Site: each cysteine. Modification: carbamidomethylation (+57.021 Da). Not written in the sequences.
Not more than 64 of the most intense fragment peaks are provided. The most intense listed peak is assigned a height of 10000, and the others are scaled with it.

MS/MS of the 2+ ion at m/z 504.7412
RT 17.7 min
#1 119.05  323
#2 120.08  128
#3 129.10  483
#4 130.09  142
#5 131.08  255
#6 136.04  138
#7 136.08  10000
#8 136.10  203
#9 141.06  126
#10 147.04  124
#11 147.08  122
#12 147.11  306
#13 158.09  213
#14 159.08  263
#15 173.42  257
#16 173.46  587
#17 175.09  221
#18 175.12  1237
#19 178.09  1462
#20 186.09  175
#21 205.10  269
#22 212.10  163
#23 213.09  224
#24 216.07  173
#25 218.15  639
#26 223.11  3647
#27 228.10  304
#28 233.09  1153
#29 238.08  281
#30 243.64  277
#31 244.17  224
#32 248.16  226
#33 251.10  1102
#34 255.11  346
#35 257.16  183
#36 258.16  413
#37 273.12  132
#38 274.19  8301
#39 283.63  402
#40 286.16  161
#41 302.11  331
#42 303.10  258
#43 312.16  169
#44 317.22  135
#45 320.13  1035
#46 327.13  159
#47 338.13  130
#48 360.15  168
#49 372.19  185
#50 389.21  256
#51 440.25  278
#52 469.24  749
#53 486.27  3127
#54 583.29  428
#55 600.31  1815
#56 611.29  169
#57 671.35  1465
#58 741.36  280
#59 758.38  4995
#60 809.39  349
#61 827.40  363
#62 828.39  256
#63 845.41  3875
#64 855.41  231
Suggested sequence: YSSANPDVR - secure, 99%
Modifications: none
Chemical formula: C42H65N13O16
Error: +0.6 ppm
Explained intensity: 82%
Bonds covered: 8 of 8
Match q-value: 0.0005
From protein: Uncharacterized protein (HMPREF0397_1798, D5RF13)
Residues: 220-228
Taxon: Fusobacterium nucleatum
Precursor neutral mass: 1007.468 Da
Fragment ions:
#1 119.05  323 <?>
#2 120.08  128 <?>
#3 129.10  483 <?>
#4 130.09  142 <?>
#5 131.08  255 <internal-SA-CO>
#6 136.04  138 <?>
#7 136.08  10000 <imm(Y)>
#8 136.10  203 <?>
#9 141.06  126 <internal-SA-H2O>
#10 147.04  124 <?>
#11 147.08  122 <?>
#12 147.11  306 <?>
#13 158.09  213 <y1-NH3>
#14 159.08  263 <internal-SA>
#15 173.42  257 <?>
#16 173.46  587 <?>
#17 175.09  221 <?>
#18 175.12  1237 <y1>
#19 178.09  1462 <?>
#20 186.09  175 <internal-AN>
#21 205.10  269 <?>
#22 212.10  163 <internal-NP>
#23 213.09  224 <internal-PD>
#24 216.07  173 <?>
#25 218.15  639 <?>
#26 223.11  3647 <a2>
#27 228.10  304 <?>
#28 233.09  1153 <b2-H2O>
#29 238.08  281 <?>
#30 243.64  277 <y4++>
#31 244.17  224 <?>
#32 248.16  226 <?>
#33 251.10  1102 <b2>
#34 255.11  346 <?>
#35 257.16  183 <y2-NH3>
#36 258.16  413 <?>
#37 273.12  132 <?>
#38 274.19  8301 <y2>
#39 283.63  402 <?>
#40 286.16  161 <?>
#41 302.11  331 <?>
#42 303.10  258 <?>
#43 312.16  169 <internal-PDV>
#44 317.22  135 <?>
#45 320.13  1035 <b3-H2O>
#46 327.13  159 <?>
#47 338.13  130 <?>
#48 360.15  168 <internal-SSAN>
#49 372.19  185 <y3-NH3>
#50 389.21  256 <y3>
#51 440.25  278 <?>
#52 469.24  749 <y4-NH3>
#53 486.27  3127 <y4>
#54 583.29  428 <y5-NH3>
#55 600.31  1815 <y5>
#56 611.29  169 <?>
#57 671.35  1465 <y6>
#58 741.36  280 <?>
#59 758.38  4995 <y7>
#60 809.39  349 <?>
#61 827.40  363 <y8-H2O>
#62 828.39  256 <y8-NH3>
#63 845.41  3875 <y8>
#64 855.41  231 <?>

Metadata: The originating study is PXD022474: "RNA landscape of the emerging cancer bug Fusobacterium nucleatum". Material from Fusobacterium nucleatum subsp. nucleatum ATCC 23726 was analysed. Experimental condition: strain: ATCC 23726. Digestion: trypsin. Spectra from Orbitrap Fusion, fragmentation method HCD.